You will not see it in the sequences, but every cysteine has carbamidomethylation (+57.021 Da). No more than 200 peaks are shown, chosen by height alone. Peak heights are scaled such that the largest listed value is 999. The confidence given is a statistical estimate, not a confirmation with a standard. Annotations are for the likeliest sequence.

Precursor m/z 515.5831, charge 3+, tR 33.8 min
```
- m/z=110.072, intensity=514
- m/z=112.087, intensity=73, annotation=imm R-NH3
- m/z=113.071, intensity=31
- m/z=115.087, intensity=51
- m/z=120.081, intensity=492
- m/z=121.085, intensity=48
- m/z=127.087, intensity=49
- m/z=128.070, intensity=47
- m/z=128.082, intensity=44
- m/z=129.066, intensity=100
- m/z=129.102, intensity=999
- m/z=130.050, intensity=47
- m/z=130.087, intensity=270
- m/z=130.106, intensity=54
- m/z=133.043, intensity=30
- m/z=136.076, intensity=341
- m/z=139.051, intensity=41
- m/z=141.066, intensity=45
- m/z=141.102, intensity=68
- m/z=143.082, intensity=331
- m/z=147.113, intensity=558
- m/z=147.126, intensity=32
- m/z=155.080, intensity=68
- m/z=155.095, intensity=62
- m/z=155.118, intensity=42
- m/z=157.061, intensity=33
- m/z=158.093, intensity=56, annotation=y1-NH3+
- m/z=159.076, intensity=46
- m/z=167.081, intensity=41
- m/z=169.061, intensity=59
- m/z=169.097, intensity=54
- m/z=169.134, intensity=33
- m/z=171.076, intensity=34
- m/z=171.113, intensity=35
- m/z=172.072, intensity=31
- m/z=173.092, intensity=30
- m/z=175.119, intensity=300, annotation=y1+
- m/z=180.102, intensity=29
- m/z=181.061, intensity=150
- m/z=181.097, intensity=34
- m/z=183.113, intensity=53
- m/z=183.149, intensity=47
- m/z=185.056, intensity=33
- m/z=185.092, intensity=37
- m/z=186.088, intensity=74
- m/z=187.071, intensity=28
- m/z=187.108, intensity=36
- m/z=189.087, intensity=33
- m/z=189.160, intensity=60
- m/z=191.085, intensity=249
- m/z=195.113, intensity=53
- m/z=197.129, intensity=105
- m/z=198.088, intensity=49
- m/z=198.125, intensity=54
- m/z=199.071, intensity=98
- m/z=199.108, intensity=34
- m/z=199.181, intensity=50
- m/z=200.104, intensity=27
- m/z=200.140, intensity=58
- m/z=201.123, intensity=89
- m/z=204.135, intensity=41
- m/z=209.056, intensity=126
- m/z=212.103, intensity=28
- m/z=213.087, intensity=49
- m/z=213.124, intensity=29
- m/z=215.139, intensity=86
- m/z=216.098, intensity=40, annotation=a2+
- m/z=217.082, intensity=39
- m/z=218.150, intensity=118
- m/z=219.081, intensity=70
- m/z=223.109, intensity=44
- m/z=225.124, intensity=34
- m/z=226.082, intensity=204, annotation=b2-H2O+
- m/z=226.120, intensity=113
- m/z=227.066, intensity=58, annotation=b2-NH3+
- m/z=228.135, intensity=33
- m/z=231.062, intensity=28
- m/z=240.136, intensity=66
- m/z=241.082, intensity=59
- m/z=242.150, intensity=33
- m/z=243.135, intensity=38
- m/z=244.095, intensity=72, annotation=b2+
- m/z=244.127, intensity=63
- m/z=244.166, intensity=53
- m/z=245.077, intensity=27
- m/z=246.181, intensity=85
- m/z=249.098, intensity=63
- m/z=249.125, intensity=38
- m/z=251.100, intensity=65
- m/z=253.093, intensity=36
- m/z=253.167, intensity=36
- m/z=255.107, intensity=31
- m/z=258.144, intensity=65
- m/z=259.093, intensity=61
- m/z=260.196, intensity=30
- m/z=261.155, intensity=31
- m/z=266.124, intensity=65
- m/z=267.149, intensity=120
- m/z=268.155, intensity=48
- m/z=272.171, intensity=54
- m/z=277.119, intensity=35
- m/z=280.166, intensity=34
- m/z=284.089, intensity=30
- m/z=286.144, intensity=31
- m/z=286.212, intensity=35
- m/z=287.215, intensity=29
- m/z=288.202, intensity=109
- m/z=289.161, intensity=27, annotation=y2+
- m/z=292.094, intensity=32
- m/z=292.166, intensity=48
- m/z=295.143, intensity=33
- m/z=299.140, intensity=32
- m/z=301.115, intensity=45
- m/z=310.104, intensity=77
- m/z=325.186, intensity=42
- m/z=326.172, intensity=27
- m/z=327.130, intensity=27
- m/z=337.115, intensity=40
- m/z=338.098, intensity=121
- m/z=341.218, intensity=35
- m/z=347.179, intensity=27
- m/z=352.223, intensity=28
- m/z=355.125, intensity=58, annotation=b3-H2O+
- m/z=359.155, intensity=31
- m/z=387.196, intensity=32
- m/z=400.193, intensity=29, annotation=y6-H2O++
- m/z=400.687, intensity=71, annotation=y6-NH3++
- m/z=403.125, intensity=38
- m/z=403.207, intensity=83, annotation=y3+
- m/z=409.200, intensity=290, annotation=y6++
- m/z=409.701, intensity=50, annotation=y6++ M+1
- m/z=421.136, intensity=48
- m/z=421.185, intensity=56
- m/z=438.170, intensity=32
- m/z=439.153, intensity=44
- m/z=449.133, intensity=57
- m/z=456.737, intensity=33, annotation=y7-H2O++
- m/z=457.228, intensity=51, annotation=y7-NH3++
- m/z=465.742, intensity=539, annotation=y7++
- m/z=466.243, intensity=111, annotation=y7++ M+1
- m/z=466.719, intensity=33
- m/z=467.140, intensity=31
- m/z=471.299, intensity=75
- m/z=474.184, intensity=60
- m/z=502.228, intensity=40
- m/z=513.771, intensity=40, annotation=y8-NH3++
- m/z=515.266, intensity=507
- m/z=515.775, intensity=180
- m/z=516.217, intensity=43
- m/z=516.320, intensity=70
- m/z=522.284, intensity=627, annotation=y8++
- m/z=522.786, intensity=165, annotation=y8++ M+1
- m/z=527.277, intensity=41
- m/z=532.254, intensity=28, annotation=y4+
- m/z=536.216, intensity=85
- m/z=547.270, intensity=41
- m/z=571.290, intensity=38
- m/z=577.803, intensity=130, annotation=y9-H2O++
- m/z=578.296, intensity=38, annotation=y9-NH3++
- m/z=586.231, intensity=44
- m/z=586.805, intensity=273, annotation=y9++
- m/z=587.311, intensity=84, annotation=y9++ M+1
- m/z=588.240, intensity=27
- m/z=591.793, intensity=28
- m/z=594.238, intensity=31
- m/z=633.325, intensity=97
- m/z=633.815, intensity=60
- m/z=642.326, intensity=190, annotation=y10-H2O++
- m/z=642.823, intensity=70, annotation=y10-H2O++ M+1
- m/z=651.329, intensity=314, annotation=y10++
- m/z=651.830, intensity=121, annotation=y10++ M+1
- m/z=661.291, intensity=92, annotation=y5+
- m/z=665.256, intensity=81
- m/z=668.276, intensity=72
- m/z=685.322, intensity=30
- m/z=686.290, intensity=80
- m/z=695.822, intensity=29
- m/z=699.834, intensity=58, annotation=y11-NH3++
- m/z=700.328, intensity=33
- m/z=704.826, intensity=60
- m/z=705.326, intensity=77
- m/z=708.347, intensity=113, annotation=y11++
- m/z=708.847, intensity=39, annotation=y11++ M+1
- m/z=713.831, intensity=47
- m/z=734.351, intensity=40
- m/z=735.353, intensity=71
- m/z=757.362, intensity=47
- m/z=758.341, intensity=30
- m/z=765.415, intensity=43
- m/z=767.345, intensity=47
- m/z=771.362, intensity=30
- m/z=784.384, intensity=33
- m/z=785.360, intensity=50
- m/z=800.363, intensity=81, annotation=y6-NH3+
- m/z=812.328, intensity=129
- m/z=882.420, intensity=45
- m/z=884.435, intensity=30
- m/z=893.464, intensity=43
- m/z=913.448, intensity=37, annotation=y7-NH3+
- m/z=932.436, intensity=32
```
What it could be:
1. ENEELIREENNR (confident)
Modifications: none; Error: +3.1 ppm; Explained intensity: 28%; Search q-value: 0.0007; Protein's organism: Caenorhabditis elegans; Observed mass: 1543.727 Da; Residues whose order the peaks leave open: none

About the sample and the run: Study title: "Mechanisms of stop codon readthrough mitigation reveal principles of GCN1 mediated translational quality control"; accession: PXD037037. Organisms in this study: Caenorhabditis elegans and Homo sapiens. Digestion of the proteins employed trypsin. Instrument and fragmentation method: Q Exactive HF, HCD.